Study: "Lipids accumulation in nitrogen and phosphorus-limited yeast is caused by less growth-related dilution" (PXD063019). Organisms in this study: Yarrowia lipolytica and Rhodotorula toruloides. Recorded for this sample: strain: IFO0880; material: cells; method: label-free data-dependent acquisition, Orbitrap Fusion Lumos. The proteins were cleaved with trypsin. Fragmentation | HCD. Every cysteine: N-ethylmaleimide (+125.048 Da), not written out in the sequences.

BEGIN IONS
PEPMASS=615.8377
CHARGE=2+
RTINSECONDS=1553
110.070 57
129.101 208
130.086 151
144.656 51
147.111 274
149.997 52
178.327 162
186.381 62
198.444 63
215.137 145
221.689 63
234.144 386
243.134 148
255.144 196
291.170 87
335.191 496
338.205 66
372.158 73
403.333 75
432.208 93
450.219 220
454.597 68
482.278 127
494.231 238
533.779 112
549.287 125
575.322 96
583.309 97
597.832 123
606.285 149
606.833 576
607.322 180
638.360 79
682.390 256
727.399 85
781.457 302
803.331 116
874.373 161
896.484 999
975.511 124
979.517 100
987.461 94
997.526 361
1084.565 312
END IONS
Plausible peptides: {"RVPETVVDTSK": 0.99}
Modified residues: none | Molecular formula: C52H91N15O19 | Calculated mass: 1229.6616 Da | Mass error: -0.6 ppm | Share of listed intensity explained: 69% | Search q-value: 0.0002 | Measured neutral mass: 1229.661 Da
Explained peaks:
- 129.101: y1-H2O
- 130.086: y1-NH3
- 147.111: y1
- 234.144: y2
- 335.191: y3
- 432.208: y4-H2O
- 450.219: y4
- 482.278: b4
- 533.779: b10-H2O^2
- 549.287: y5
- 583.309: b5
- 606.833: parent-H2O^2
- 607.322: parent-NH3^2
- 682.390: b6
- 781.457: b7
- 896.484: b8
- 975.511: y9
- 979.517: b9-H2O
- 997.526: b9
- 1084.565: b10